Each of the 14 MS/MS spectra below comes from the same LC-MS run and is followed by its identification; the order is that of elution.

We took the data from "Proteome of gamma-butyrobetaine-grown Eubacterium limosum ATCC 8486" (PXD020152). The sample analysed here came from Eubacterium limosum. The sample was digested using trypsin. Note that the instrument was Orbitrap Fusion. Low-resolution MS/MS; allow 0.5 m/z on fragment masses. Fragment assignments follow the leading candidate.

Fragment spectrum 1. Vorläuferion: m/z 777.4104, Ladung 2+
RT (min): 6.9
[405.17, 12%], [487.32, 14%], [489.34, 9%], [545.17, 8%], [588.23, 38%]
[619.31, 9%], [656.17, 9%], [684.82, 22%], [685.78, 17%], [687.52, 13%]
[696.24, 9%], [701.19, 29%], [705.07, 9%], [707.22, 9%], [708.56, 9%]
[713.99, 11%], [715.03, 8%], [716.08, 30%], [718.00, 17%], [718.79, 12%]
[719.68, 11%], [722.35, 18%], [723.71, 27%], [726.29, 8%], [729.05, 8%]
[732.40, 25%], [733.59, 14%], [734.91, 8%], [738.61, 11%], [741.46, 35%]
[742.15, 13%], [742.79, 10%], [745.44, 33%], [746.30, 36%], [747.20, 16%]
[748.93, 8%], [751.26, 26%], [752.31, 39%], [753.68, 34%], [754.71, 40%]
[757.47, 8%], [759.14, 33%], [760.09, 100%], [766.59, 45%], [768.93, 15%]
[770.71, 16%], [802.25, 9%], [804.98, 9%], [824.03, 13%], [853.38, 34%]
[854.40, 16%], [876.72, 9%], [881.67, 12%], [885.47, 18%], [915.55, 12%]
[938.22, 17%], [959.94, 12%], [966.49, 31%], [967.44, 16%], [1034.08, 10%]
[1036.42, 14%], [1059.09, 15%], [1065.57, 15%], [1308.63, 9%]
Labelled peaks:
ion	m/z
y5	619.31
y6 +F	766.59
y7 +S	853.38
y8 +I	966.49
y9 +V	1065.57
b4	489.34
b5 +V	588.23
y4-NH3	487.32
y7 M+1	854.40
y8 M+1	967.44
Proposed sequence: VFELVISFDIEDK
Match confidence: high

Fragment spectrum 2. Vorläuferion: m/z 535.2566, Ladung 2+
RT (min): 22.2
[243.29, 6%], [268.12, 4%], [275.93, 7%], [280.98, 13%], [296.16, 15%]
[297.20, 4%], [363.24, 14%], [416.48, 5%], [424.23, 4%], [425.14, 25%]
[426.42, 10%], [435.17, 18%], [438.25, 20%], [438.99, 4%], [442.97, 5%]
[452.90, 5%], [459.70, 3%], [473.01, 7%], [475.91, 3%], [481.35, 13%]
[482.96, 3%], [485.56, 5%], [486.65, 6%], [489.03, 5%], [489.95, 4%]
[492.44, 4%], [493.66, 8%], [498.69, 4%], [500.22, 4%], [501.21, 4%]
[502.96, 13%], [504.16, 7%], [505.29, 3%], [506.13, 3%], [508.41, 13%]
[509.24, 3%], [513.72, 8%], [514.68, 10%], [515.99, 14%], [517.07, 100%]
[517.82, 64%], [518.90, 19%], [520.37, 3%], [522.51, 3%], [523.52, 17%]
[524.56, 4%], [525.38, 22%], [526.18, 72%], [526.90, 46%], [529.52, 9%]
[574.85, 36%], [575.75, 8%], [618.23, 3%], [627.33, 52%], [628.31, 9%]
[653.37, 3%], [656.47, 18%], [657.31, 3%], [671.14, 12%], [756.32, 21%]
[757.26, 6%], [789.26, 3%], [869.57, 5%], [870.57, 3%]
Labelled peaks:
ion	m/z
y3 +SEK	363.24
y5 +TY	627.33
y6 +E	756.32
y7 +L	869.57
y7++	435.17
b3-H2O	296.16
b4-H2O	425.14
y5 M+1	628.31
y6 M+1	757.26
y7 M+1	870.57
Proposed sequence: EALETYSEK
Match confidence: very high

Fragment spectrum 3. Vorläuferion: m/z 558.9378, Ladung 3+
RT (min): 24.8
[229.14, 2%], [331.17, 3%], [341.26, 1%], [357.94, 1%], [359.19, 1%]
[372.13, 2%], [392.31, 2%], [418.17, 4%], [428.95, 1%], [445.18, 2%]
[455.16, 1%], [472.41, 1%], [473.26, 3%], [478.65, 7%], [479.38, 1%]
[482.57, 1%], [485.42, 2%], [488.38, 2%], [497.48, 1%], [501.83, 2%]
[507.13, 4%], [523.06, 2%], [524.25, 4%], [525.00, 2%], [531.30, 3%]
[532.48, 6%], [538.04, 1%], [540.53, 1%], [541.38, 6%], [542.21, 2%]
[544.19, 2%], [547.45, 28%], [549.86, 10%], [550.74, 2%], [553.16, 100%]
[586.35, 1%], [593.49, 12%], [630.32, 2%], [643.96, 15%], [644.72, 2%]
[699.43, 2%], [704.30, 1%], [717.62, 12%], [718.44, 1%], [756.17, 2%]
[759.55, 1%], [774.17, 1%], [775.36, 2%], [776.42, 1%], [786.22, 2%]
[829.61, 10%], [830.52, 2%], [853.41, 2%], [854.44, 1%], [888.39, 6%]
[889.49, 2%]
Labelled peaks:
ion	m/z
y7++	392.31
y9++ +SV	485.42
y10++ +E	549.86
y11++ +S	593.49
y12++ +T	643.96
y13++ +F	717.62
b4-NH3	473.26
b7-H2O	775.36
b7-H2O M+1	776.42
Proposed sequence: QLFTSESVTEGHPDK
Match confidence: very high
Protein: S-adenosylmethionine synthase (metK, A0AAC9QVN8)
Residues: 4-18

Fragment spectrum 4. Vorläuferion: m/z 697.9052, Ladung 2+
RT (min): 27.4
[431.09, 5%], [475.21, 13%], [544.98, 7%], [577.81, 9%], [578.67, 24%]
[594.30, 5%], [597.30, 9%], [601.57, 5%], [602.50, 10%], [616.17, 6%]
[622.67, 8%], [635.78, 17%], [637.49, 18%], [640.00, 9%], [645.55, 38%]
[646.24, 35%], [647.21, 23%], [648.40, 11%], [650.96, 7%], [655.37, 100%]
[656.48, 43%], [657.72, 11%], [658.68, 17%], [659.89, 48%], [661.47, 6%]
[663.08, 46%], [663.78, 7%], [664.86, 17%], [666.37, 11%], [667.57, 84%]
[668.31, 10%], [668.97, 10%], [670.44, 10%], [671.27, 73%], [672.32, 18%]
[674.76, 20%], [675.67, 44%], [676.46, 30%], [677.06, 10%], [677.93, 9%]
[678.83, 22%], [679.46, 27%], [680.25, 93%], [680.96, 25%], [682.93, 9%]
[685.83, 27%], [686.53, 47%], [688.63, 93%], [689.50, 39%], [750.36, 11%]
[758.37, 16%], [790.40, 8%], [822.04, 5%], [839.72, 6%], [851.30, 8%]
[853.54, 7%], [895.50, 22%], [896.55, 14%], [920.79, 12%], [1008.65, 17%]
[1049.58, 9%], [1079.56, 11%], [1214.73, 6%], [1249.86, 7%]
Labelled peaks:
ion	m/z
y4	475.21
y6 +VA	645.55
y7 +I	758.37
y8 +H	895.50
y9 +L	1008.65
y10 +A	1079.56
b6	637.49
b7 +I	750.36
b9 +VA	920.79
b10 +E	1049.58
precursor-H2O++	688.63
y8 M+1	896.55
Proposed sequence: TTIALHIVAEAQK
Match confidence: very high
Protein: Protein RecA (recA, A0ABT5UK38)
Residues: 88-100

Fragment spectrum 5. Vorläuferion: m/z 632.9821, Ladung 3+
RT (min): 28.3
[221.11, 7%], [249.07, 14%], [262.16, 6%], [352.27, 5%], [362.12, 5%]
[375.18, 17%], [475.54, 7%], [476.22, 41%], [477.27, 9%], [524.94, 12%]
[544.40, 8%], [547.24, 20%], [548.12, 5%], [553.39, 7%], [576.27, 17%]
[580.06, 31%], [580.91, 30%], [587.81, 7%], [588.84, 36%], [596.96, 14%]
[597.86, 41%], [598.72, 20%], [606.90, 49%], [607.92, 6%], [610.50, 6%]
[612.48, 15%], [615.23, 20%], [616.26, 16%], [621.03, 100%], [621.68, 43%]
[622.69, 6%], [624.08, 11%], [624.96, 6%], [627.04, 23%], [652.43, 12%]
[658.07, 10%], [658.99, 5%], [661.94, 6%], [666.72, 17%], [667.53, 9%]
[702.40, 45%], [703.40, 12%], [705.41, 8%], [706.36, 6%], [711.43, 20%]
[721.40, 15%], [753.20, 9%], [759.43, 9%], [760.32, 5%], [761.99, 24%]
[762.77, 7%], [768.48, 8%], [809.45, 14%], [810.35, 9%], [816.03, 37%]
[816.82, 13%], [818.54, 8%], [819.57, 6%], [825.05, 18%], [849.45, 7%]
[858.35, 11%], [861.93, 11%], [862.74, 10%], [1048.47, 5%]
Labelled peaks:
ion	m/z
y2 +SR	262.16
y3 +I	375.18
y4 +T	476.22
y5 +A	547.24
y7 +SS	721.40
y9 +GA	849.45
y12++ +NQT	596.96
y15++ +DVE	768.48
y16++ +I	825.05
b2 +TF	249.07
b3 +I	362.12
b5 +DV	576.27
b6 +E	705.41
b9 +NQT	1048.47
b9++	524.94
b10++ +G	553.39
b11++ +A	588.84
b15++	761.99
b16++ +I	818.54
b17++ +S	861.93
y12-H2O++	587.81
y13-H2O++	652.43
y15-H2O++	759.43
y16-H2O++	816.03
b10-H2O++	544.40
b11-H2O++	580.06
b13-H2O++	666.72
b16-H2O++	809.45
a2	221.11
precursor-H2O+++	627.04
y5 M+1	548.12
Proposed sequence: TFIDVENQTGASSATISR
Match confidence: very high
Protein: DNA-binding transcriptional regulator (B2M23_13145, A0A0U3EE56)
Residues: 54-71

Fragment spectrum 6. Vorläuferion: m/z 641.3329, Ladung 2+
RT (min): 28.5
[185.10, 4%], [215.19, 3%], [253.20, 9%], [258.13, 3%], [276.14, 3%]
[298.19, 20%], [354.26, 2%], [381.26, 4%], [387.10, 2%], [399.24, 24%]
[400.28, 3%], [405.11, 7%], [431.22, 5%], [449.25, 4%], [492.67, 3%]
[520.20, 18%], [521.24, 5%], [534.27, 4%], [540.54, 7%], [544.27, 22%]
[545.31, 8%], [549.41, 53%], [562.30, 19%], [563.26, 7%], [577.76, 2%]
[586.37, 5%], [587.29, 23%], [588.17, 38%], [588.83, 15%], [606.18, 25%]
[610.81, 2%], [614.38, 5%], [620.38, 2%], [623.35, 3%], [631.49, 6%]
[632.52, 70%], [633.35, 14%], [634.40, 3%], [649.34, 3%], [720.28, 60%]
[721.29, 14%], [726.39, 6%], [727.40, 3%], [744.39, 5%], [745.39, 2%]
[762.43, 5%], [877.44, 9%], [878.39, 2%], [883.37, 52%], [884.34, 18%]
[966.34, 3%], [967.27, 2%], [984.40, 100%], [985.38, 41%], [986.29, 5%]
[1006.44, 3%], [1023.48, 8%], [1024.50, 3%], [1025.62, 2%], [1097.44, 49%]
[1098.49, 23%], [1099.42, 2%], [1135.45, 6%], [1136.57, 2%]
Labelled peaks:
ion	m/z
y2 +EK	276.14
y3 +E	405.11
y4 +D	520.20
y6 +SI	720.28
y7 +Y	883.37
y8 +T	984.40
y8++	492.67
y9 +I	1097.44
y9++	549.41
y10++ +L	606.18
b2 +AL	185.10
b3 +I	298.19
b4 +T	399.24
b5 +Y	562.30
b6 +S	649.34
b7 +I	762.43
b8 +D	877.44
b9 +E	1006.44
b10 +E	1135.45
y2-H2O	258.13
y3-H2O	387.10
y8-H2O	966.34
b4-H2O	381.26
b5-H2O	544.27
b7-H2O	744.39
a5	534.27
precursor-H2O++	632.52
b4 M+1	400.28
y4 M+1	521.24
b5-H2O M+1	545.31
b5 M+1	563.26
y6 M+1	721.29
b8 M+1	878.39
y7 M+1	884.34
y8 M+1	985.38
y9 M+1	1098.49
b10 M+1	1136.57
Proposed sequence: ALITYSIDEEK
Match confidence: very high

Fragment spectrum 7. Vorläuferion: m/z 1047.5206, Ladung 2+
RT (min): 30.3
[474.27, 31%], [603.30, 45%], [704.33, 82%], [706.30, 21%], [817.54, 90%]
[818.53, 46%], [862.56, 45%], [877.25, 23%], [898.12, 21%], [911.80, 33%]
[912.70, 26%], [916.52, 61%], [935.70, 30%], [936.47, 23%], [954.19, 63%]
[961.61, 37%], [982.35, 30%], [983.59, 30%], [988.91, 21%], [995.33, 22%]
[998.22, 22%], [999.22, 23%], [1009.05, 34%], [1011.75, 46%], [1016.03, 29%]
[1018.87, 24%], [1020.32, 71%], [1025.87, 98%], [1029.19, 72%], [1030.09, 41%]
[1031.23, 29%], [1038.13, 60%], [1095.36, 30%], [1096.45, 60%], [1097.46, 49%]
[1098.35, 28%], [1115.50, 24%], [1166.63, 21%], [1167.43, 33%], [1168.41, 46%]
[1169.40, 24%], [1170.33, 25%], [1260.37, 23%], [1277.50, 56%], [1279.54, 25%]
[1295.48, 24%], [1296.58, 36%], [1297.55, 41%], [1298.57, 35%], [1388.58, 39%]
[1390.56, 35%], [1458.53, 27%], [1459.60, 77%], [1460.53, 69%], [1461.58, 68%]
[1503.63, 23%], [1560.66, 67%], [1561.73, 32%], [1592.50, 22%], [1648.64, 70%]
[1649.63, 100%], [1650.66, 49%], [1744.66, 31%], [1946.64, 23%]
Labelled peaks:
ion	m/z
y4	474.27
y5 +E	603.30
y6 +T	704.33
y7 +L	817.54
y8 +V	916.52
y10 +QA	1115.50
y13 +GTD	1388.58
y14 +D	1503.63
y15 +G	1560.66
y16++ +Y	862.56
y17++ +V	911.80
y18++ +V	961.61
b7	706.30
b13	1277.50
b14 +L	1390.56
b13-NH3	1260.37
y7 M+1	818.53
y15 M+1	1561.73
Proposed sequence: ATVVYGDGTDQAVLTEEGIR
Match confidence: very high
Protein: Trk system potassium uptake protein TrkA (trkA, A0AAC9W504)
Residues: 274-293

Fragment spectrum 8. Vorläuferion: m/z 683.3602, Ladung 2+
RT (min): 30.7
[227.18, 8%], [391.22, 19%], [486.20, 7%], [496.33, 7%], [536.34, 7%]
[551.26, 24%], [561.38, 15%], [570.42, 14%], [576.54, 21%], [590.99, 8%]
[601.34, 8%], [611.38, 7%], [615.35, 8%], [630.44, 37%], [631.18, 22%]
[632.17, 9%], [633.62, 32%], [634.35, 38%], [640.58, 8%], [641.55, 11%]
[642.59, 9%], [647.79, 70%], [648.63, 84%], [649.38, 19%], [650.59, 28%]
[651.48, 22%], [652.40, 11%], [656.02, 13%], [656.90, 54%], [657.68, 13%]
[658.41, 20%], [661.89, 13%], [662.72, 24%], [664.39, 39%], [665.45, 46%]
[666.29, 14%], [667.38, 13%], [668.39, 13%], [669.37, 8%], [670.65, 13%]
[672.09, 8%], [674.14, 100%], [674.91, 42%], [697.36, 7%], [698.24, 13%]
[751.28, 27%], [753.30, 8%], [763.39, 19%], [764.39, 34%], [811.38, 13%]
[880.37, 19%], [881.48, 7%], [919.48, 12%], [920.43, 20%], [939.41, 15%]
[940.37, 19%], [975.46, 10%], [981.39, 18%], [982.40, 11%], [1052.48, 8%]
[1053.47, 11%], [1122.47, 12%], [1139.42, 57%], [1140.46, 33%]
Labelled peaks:
ion	m/z
y3 +FPK	391.22
y4 +C(+57.02)	551.26
y5 +L	664.39
y6 +S	751.28
y7 +E	880.37
y8 +T	981.39
y9 +A	1052.48
y10 +S	1139.42
y10++	570.42
b2 +LI	227.18
b5 +SAT	486.20
b6 +E	615.35
b9 +SLC(+57.02)	975.46
b10 +F	1122.47
precursor-H2O++	674.14
y7 M+1	881.48
y8 M+1	982.40
y10 M+1	1140.46
Proposed sequence: LISATESLC(+57.02)FPK
Match confidence: very high

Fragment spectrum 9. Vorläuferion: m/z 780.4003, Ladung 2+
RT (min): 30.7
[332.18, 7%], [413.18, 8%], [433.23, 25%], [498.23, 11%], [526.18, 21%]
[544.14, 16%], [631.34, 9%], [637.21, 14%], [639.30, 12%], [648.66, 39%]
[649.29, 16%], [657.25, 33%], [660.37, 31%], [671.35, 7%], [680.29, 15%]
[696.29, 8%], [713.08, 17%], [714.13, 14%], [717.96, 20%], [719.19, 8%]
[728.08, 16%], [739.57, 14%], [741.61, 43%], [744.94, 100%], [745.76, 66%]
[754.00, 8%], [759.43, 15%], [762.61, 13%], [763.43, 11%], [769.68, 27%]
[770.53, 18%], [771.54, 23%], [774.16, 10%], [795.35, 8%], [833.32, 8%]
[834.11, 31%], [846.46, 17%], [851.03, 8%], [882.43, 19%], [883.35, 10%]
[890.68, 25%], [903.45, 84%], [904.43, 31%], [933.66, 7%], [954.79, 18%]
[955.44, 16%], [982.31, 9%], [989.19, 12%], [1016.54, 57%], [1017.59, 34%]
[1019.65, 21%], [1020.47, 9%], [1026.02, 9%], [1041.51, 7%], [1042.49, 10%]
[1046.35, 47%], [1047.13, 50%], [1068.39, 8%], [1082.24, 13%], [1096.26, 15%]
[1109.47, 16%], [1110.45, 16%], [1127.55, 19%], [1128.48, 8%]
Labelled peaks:
ion	m/z
y3 +ANK	332.18
y4 +T	433.23
y6 +NI	660.37
y7 +V	759.43
y8 +S	846.46
y9 +G	903.45
y10 +L	1016.54
b5	544.14
b6 +L	657.25
b11	1127.55
y13-H2O++	671.35
b4-H2O	413.18
b5-H2O	526.18
b6-H2O	639.30
b7-H2O	696.29
b9-H2O	882.43
b11-H2O	1109.47
precursor-H2O++	771.54
b9-H2O M+1	883.35
y9 M+1	904.43
y10 M+1	1017.59
b11 M+1	1128.48
Proposed sequence: EADDILGSVNITANK
Match confidence: very high

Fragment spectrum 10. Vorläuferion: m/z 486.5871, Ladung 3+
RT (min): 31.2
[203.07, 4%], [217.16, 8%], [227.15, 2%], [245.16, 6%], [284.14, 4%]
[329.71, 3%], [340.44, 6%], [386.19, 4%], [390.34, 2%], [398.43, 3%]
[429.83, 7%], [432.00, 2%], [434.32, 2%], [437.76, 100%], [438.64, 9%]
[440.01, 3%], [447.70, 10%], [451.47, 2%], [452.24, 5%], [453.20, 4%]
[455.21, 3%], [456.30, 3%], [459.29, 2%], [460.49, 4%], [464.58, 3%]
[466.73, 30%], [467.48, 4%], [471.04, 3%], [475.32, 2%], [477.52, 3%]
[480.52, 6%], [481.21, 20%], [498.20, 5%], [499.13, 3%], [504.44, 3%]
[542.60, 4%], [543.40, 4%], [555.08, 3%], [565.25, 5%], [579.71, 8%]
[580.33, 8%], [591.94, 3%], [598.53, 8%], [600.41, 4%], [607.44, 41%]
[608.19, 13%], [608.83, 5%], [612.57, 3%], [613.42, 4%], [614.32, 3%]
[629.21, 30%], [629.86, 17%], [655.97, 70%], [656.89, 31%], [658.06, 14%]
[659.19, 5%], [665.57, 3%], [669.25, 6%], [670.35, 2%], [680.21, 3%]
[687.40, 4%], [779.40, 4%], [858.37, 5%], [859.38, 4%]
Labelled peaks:
ion	m/z
y2 +HK	284.14
y4 +DV	498.20
y7 +SLC(+57.02)	858.37
y10++ +EII	607.44
y11++ +P	655.97
y11+++	437.76
b2 +FP	245.16
b5 +EII	600.41
b6 +S	687.40
y4-NH3 or b8++	481.21
Proposed sequence: FPEIISLC(+57.02)DVHK
Match confidence: very high

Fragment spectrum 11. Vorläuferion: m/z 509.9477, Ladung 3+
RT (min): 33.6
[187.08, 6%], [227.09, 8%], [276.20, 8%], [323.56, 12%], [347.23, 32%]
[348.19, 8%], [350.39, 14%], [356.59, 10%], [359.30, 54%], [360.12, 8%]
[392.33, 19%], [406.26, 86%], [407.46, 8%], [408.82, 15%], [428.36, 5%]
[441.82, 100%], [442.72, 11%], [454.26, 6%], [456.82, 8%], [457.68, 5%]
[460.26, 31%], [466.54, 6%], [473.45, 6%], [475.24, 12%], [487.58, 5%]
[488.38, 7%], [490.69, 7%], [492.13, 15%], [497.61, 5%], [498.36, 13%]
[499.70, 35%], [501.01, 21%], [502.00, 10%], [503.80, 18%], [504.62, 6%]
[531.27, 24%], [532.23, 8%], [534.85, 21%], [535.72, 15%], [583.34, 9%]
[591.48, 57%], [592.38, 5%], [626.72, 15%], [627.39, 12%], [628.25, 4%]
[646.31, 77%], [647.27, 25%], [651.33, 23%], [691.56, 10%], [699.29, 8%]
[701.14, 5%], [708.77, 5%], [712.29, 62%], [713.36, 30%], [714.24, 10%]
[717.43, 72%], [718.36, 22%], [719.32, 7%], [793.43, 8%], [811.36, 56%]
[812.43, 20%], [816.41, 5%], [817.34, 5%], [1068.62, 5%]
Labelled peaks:
ion	m/z
y2 +EK	276.20
y3 +A	347.23
y4 +L	460.26
y5 +A	531.27
y6 +D	646.31
y6++	323.56
y7 +A	717.43
y7++	359.30
y8 +V	816.41
y8++	408.82
y9++ +E	473.45
y12++ +VQE	651.33
b2 +IL	227.09
b4 +VQ	454.26
b5 +E	583.34
b6 +E	712.29
b7 +V	811.36
b7++	406.26
b8++ +A	441.82
b9++ +D	499.70
b10 +A	1068.62
b10++	534.85
b11++ +L	591.48
b12++ +A	626.72
b13++ +E	691.56
y7-H2O++	350.39
b7-H2O	793.43
y5 M+1	532.23
y6 M+1	647.27
b6 M+1	713.36
y7 M+1	718.36
b7 M+1	812.43
Proposed sequence: ILVQEEVADALAEK
Match confidence: very high

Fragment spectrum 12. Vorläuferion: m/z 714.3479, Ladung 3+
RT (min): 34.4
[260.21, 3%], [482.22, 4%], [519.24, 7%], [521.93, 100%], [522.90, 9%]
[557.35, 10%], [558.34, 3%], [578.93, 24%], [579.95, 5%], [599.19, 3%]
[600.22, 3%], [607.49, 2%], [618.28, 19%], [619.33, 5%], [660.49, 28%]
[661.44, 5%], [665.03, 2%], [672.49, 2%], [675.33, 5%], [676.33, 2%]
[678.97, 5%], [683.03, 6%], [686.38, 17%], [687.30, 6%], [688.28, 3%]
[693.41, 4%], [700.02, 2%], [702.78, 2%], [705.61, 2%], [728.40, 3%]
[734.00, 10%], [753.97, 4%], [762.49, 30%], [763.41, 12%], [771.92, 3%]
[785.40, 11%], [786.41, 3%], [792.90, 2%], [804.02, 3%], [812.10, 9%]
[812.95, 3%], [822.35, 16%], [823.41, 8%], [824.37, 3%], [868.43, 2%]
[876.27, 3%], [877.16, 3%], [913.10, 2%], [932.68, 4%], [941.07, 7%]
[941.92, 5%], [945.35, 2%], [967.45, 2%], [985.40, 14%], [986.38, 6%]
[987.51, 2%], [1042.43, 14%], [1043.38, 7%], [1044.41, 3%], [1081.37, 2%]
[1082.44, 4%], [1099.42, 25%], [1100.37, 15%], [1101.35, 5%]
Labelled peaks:
ion	m/z
y2 +LK	260.21
y5 +PAE	557.35
y6 +E	686.38
y7 +V	785.40
y8 +C(+57.02)	945.35
y9 +P	1042.43
y9++	521.93
y10++ +N	578.93
y11++ +Y	660.49
y12++ +F	734.00
y13++ +G	762.49
y14++ +V	812.10
y16++ +EE	941.07
b4	519.24
b5 +V	618.28
b6 +G	675.33
b7 +F	822.35
b8 +Y	985.40
b9 +N	1099.42
b12++ +PC(+57.02)V	728.40
b13++ +E	792.90
b8-H2O	967.45
b9-NH3	1082.44
y5 M+1	558.34
b5 M+1	619.33
b6 M+1	676.33
y6 M+1	687.30
y7 M+1	786.41
b7 M+1	823.41
b8 M+1	986.38
y9 M+1	1043.38
b9 M+1	1100.37
Proposed sequence: FIEEVGFYNPC(+57.02)VEPAELK
Match confidence: very high
Protein: Small ribosomal subunit protein bS16 (rpsP, A0AAC9W423)
Residues: 33-50

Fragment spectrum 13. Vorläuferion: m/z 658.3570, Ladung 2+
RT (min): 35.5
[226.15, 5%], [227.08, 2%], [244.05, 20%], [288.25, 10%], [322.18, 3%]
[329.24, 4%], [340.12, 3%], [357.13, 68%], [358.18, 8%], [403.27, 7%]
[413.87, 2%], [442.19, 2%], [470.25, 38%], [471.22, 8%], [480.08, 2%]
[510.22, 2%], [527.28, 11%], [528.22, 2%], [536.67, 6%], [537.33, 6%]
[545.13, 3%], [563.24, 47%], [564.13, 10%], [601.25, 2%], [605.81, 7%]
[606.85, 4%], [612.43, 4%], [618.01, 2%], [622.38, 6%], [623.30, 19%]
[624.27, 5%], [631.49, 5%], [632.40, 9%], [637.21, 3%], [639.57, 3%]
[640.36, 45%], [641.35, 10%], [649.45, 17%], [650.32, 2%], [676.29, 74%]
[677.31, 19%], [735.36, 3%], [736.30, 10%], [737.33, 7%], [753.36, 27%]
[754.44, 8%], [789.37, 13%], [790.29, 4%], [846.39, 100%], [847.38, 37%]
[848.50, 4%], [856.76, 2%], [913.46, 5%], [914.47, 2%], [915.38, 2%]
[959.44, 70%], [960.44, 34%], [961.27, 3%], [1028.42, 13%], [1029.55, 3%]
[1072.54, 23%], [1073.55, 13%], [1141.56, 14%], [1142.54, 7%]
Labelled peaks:
ion	m/z
y2 +IR	288.25
y3 +D	403.27
y4 +C(+57.02)	563.24
y5 +L	676.29
y6 +I	789.37
y7 +G	846.39
y8 +I	959.44
y9 +I	1072.54
y10++ +E	601.25
b2 +NE	244.05
b3 +I	357.13
b4 +I	470.25
b5 +G	527.28
b6 +I	640.36
b7 +L	753.36
b8 +C(+57.02)	913.46
b9 +D	1028.42
b10 +I	1141.56
y4-H2O	545.13
b2-H2O	226.15
b3-NH3	340.12
b5-NH3	510.22
b6-H2O	622.38
b6-NH3	623.30
b7-H2O	735.36
b7-NH3	736.30
a3	329.24
a4	442.19
precursor-H2O++	649.45
b3 M+1	358.18
b4 M+1	471.22
b5 M+1	528.22
y4 M+1	564.13
b6-NH3 M+1	624.27
b6 M+1	641.35
y5 M+1	677.31
b7 M+1	754.44
y6 M+1	790.29
y7 M+1	847.38
b8 M+1	914.47
y8 M+1	960.44
b9 M+1	1029.55
y9 M+1	1073.55
b10 M+1	1142.54
Proposed sequence: NEIIGILC(+57.02)DIR
Match confidence: very high

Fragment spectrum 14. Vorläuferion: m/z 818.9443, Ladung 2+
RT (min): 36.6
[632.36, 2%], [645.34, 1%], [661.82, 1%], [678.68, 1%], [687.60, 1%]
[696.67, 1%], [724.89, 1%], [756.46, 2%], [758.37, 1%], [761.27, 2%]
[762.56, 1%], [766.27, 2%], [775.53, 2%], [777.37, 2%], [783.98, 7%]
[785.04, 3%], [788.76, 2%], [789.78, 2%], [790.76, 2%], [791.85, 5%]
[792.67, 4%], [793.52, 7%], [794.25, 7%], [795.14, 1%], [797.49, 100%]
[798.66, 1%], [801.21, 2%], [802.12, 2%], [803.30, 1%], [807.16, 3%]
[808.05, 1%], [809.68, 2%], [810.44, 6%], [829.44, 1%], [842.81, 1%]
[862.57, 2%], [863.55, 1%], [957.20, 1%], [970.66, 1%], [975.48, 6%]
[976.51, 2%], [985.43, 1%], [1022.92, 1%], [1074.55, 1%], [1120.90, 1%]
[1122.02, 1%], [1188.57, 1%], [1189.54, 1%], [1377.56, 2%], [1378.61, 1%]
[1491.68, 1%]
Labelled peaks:
ion	m/z
y7	761.27
y8 +T	862.57
y9 +L	975.48
y9 M+1	976.51
Proposed sequence: STLFNVLTESDAVIK
Match confidence: high
Protein: GTPase HflX (hflX, A0AAC9W4F2)
Residues: 392-406